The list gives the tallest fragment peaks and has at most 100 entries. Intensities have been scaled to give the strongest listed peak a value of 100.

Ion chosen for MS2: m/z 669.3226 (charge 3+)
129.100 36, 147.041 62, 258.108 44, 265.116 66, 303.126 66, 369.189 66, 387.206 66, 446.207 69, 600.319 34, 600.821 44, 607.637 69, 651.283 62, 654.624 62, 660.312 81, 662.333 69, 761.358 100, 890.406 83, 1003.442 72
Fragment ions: 387.206 (y3+ +PDR); 660.312 (y5+ +C(pam)V); 761.358 (y6+ +T); 890.406 (y7+ +E); 369.189 (y3-H2O+)
Candidate: SGGSTTSQSPLLETC(pam)VPDR (about even, 40%); none of these (about even, 60%)
Neutral mass: 2004.946 Da

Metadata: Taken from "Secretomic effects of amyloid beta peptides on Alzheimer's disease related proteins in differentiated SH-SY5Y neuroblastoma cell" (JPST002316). This sample is of Homo sapiens origin. The enzyme used for digestion was trypsin. Fragmentation: HCD.